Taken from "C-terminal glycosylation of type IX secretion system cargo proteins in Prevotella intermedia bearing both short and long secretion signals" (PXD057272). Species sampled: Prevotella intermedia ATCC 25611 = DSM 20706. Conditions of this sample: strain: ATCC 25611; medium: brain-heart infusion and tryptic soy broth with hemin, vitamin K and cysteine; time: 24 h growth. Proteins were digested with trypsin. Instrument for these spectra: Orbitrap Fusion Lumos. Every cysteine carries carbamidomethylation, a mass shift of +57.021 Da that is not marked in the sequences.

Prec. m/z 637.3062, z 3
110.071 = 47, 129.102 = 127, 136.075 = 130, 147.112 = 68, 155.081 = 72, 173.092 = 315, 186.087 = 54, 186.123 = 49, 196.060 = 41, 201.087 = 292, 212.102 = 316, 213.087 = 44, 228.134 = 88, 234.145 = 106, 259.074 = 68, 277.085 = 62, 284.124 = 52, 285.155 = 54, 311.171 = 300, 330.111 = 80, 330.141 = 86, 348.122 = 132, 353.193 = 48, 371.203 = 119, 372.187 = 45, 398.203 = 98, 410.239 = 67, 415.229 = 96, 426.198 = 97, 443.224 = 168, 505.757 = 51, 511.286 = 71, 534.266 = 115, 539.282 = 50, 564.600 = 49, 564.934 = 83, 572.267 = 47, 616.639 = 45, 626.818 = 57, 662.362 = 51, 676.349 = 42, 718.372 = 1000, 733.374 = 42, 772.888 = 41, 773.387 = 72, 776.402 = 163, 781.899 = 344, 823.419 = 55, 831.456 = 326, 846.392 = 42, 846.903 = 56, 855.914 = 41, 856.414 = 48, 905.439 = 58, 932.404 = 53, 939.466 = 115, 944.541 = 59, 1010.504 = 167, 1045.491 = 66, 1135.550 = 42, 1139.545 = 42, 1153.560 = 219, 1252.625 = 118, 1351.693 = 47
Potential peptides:
1. AEM[+15.9949]PNVVE[+14.0157]AYNKYHSK (confidence 0.90)
Molecular formula: C84H128N22O27S; Bond coverage: 14 of 15; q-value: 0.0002; Residues the ladder does not order: A1-E2
Annotated peaks: immonium H (110.07); y1-H2O (129.10); immonium Y (136.08); y1 (147.11); a2 (173.09); b2 (201.09); int PN (212.10); y2 (234.15); int EM[+15.9949]-H2O (259.07); int EM[+15.9949] (277.09); b3-CH4SO (284.12); int PNV (311.17); b3-H2O (330.11); b3 (348.12); y3-H2O (353.19); y3 (371.20); int PNVV (410.24); y8 2+ (505.76); y4 (534.27); y10 2+ (626.82); y5 (662.36); y11 2+ (676.35); y12 2+ (733.37); y13-H2O 2+ (772.89); y13-NH3 2+ (773.39); y6 (776.40); y13 2+ (781.90); y14-NH3 2+ (846.90); y7 (939.47); y8 (1010.50); y9-H2O (1135.55); y9 (1153.56); y10 (1252.63); y11 (1351.69)